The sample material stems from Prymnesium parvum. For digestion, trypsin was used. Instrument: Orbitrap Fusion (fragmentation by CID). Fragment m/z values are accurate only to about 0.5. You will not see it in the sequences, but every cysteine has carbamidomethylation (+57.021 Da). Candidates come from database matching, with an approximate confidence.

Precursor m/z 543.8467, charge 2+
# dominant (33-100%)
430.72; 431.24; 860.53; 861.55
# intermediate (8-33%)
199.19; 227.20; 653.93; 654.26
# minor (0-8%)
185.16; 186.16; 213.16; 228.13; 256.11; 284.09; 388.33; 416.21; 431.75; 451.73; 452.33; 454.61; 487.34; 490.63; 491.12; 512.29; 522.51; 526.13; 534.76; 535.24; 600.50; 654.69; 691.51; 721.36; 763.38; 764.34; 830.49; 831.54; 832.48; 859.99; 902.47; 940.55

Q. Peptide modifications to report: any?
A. No, nothing to report.

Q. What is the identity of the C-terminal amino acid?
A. Lysine, written K.

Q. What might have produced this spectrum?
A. ILPYIQIVK, confident, 99%

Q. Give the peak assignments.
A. 199.19 is a2; 227.20 is b2; 430.72 is y7(2+); 860.53 is y7; 861.55 is y7 13C

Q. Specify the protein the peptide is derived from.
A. Thioredoxin domain-containing protein (AB1Y20_016309, A0AB34IG10), residues 121 to 129.

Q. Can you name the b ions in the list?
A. b2.

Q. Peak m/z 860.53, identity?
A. For m/z 860.53, the assignment is y7: the last 7 residues (PYIQIVK), charge 1+.

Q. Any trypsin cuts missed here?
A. Count: 0.